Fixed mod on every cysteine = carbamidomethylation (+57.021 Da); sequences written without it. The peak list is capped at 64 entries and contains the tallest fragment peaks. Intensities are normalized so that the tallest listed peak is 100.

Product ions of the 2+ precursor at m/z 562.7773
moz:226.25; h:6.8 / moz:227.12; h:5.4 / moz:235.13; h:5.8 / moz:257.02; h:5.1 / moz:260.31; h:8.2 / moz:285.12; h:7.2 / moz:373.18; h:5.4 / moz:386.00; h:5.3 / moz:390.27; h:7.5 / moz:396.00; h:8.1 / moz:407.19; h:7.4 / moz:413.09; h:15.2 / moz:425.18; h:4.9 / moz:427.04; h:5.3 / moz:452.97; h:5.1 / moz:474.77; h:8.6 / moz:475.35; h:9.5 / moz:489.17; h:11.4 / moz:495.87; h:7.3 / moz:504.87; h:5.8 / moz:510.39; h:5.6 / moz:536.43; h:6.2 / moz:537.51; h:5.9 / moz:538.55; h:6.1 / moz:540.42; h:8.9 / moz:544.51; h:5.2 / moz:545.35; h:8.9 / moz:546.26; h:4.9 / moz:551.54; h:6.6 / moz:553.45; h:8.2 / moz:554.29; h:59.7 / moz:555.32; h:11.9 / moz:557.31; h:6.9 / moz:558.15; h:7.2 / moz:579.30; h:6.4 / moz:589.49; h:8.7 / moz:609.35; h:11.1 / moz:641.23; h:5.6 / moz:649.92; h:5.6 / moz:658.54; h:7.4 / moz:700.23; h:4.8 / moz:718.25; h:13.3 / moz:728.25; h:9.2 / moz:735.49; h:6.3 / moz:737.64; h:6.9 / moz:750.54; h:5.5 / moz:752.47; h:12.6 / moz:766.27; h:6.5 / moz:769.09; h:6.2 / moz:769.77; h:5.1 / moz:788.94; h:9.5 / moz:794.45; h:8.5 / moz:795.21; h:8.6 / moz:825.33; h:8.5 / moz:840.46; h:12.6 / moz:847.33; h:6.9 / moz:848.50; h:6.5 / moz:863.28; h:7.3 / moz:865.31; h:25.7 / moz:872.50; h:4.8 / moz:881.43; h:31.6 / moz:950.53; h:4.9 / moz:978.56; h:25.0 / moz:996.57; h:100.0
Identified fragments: 260.31 = y2 +LK, 536.43 = y4 +EF, 752.47 = y6 +SE, 881.43 = y7 +E, 996.57 = y8 +D, 373.18 = b3 +KDE, 589.49 = b5 +SE, 718.25 = b6 +E, 865.31 = b7 +F, 978.56 = b8 +L, 390.27 = y3-NH3, 735.49 = y6-NH3, 226.25 = b2-H2O, 700.23 = b6-H2O, 847.33 = b7-H2O
Ranked matches:
1) KDESEEFLK: confident
Modified residues: none; Molecular formula: C49H77N11O19; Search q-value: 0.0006; Protein: Kinetochore-associated protein 1 (Kntc1, Q8C3Y4); Protein positions: 977-985; Species: Mus musculus; Residues whose order the peaks leave open: S4-E5

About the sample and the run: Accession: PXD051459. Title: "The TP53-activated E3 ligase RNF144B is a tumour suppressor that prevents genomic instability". The sample under study is from Mus musculus. Experimental condition: material: oncogene-expressing (E1A, HRas G12V) mouse embryonic fibroblasts; genotype: Rnf144b knockdown (shRNA); medium: DMEM with 10% FBS. Cleaved with trypsin. Mass spectrometer: Orbitrap Eclipse. Fragmentation method: HCD. Low-resolution MS/MS; allow 0.5 m/z on fragment masses.